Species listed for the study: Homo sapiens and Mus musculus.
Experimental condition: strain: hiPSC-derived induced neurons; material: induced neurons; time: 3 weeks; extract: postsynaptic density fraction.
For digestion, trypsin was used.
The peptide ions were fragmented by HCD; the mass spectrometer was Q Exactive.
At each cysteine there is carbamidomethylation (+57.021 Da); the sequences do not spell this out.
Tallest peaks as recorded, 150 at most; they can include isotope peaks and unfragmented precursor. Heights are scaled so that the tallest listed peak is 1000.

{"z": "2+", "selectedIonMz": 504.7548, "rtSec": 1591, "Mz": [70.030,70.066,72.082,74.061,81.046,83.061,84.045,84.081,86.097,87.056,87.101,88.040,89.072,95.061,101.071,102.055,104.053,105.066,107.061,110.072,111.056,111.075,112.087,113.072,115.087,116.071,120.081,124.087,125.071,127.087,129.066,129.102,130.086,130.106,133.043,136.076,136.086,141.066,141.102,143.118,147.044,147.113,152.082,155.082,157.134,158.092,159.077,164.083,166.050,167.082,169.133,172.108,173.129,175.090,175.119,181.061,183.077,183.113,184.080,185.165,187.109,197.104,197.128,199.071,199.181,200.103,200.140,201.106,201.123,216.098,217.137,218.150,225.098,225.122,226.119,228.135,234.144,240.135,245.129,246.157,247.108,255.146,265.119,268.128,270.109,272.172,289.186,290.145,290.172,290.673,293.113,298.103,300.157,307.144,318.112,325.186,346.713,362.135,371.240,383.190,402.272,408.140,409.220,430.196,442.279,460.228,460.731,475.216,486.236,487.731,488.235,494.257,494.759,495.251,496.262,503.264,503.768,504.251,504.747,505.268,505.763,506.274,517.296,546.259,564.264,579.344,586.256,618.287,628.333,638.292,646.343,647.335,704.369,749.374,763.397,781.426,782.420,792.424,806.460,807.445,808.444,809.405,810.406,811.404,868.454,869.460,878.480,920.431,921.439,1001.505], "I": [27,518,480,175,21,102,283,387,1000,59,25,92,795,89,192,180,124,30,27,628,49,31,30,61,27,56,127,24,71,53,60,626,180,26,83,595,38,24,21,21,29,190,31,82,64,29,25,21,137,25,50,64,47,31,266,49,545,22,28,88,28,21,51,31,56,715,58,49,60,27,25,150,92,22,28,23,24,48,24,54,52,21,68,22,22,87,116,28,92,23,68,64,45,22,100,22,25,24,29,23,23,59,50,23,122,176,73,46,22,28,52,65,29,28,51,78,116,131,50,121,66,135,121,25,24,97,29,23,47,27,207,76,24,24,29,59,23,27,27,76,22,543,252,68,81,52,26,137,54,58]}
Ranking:
- AQYEN(deam)IAAK, 0.95
Modified residues: deamidation on N5; Theoretical neutral mass: 1007.4924 Da; Error: +2.6 ppm; Matched intensity: 47%; Protein: Peripherin (Prph, P15331); Taxon: Mus musculus; Neutral mass: 1007.495 Da; Order not fixed by the main ion series: A1-Q2
Peaks accounted for: Imm-E-18 84.05; Imm-K-17 84.08; Imm-L/I 86.10; Imm-L/I M+1 87.10; Imm-Q 101.07; Imm-E 102.06; y(1)-18 129.10; y(1)-17 130.09; y(1)-18 M+1 130.11; Imm-Y 136.08; y(1) 147.11; a(2) 172.11; b(2)-17 183.08; b(2)-17 M+1 184.08; b(2) 200.10; y(2)-18 200.14; b(2) M+1 201.11; y(2)-17 201.12; y(2) 218.15; y(3) 289.19; int(N(deam)IA) 300.16; y(4) 402.27; int(YEN(deam)) 408.14; y(8)-18(2+) 460.23; y(8)-18(2+) M+1 460.73; y(5) 517.30; y(6)-18 628.33; y(6) 646.34; y(7) 809.41; y(7) M+1 810.41; y(7) M+2 811.40; y(8)-17 920.43; y(8)-17 M+1 921.44